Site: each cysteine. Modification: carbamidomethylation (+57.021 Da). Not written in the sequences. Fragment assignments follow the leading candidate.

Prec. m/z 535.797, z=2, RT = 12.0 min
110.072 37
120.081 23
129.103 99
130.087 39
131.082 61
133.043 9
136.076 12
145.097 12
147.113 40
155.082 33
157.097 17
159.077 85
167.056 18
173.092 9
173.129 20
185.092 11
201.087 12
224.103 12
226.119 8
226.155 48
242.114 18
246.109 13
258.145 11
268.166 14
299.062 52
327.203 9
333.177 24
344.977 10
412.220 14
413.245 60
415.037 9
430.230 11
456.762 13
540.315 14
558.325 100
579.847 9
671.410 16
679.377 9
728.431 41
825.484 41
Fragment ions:
129.10 → y1-H2O
130.09 → y1-NH3
131.08 → a2
147.11 → y1
155.08 → internal PG
157.10 → internal SP-CO
159.08 → b2
185.09 → internal SP
224.10 → internal SPG-H2O
226.16 → internal PK
242.11 → internal SPG
246.11 → b3
258.15 → y2-H2O
268.17 → internal PGL
327.20 → y6-H2O^2+
333.18 → y3
412.22 → internal PKGE
413.25 → y8^2+
456.76 → y9^2+
540.32 → y5-H2O
558.33 → y5
671.41 → y6
728.43 → y7
825.48 → y8
Best hit: SASPGLPKGEK, probability 99%
Mods: none | Intensity explained: 76% | Bond coverage: 7 of 10 | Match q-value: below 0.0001 | Observed mass: 1069.579 Da

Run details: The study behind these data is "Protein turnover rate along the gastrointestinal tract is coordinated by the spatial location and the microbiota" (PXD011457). Species sampled: Mus musculus. Recorded for this sample: fraction: SAX fraction pH 11. Cleavage enzyme: trypsin. The fragments were produced by HCD.